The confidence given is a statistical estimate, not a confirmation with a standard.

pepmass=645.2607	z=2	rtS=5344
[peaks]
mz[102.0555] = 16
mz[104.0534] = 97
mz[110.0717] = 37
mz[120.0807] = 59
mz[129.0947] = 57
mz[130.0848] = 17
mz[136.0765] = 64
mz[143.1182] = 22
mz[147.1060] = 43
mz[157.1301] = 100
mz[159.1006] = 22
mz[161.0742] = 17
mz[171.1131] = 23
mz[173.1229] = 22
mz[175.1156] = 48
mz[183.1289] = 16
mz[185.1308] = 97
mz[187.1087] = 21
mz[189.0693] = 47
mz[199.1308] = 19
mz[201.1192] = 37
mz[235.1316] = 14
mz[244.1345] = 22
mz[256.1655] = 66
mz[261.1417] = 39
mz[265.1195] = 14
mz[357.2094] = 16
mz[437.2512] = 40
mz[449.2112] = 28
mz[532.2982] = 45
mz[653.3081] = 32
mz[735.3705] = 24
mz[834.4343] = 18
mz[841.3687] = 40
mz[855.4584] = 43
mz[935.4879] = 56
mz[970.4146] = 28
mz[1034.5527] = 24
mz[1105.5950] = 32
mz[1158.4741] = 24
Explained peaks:
* 653.3081 = y6
* 841.3687 = y8
* 970.4146 = y9
* 1158.4741 = y11
* 189.0693 = b2
* 130.0848 = y1-NH3
* 161.0742 = a2
* 102.0555 = imm(E)
* 104.0534 = imm(M)
* 120.0807 = imm(F)
Assignment: MGMEGMGFGMNK (0.99)
PTMs: none; Calculated mass: 1288.5073 Da; Mass error: -0.3 ppm; Backbone bonds with an ion: 5 of 11; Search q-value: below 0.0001; From protein: Heterogeneous nuclear ribonucleoprotein M (HNRNPM, A0A8V1AIA0); Taxon: Gallus gallus; Residues whose order the peaks leave open: G5-M6, G7-K12

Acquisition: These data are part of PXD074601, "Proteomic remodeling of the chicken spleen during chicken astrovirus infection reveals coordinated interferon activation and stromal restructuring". Species: Gallus gallus. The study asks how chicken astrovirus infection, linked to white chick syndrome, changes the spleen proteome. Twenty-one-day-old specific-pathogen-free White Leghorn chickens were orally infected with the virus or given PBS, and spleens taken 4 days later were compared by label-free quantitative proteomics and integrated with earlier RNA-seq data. Sample conditions: strain: specific-pathogen-free White Leghorn; material: spleen; time: 4 days post-infection. Protease: trypsin. The instrument was Q Exactive.